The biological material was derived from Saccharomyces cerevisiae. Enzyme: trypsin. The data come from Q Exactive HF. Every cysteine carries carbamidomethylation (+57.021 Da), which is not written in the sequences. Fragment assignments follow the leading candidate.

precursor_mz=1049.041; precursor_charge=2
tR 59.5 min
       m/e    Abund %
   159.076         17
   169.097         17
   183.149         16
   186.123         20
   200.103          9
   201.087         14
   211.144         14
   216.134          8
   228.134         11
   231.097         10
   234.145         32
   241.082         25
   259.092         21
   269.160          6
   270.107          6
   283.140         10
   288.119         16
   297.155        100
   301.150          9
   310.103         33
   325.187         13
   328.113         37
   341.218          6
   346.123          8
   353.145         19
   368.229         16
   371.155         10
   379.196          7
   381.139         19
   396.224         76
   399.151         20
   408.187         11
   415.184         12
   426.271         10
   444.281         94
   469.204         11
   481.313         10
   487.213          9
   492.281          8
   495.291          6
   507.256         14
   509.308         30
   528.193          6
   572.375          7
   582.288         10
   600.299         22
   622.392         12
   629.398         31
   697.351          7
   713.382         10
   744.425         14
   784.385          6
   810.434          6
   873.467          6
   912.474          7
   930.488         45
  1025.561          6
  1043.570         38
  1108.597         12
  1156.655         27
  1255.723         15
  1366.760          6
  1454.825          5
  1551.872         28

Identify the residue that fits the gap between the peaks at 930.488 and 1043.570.
The spacing comes out at 113.082. That corresponds to leucine or isoleucine (L/I), residue mass 113.084.

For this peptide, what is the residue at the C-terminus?
K, that is, lysine.

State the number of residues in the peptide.
Length: 20 residues.

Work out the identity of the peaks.
234.145 is y(2) +SK, 444.281 is y(4) +PL, 572.375 is y(5) +K, 629.398 is y(6) +G, 744.425 is y(7) +D, 873.467 is y(8) +E, 930.488 is y(9) +G, 1043.570 is y(10) +L, 1156.655 is y(11) +I, 1255.723 is y(12) +V, 1454.825 is y(14) +AQ, 1551.872 is y(15) +P, 259.092 is b(2) +EE, 346.123 is b(3) +S, 216.134 is y(2)-H2O, 426.271 is y(4)-H2O, 912.474 is y(9)-H2O, 1025.561 is y(10)-H2O, 1366.760 is y(13)-NH3, 241.082 is b(2)-H2O, 328.113 is b(3)-H2O, 399.151 is b(4)-H2O, 528.193 is b(5)-H2O, 231.097 is a(2), 159.076 is SA internal, 169.097 is PA internal, 183.149 is PL-CO internal, 186.123 is GK internal, 200.103 is AQ internal, 201.087 is AE internal, 211.144 is PL internal, 228.134 is QV internal, 270.107 is ESA-H2O internal, 288.119 is ESA internal, 297.155 is PAQ internal, 301.150 is DGK internal, 341.218 is QVI internal, 396.224 is PAQV internal, 415.184 is LGED internal, 509.308 is PAQVI internal, 622.392 is PAQVIL internal

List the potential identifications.
EESAEPAQVILGEDGKPLSK (0.99)

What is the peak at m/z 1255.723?
m/z 1255.723 is y(12): the last 12 residues (VILGEDGKPLSK), charge 1+.

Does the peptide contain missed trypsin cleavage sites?
It has none.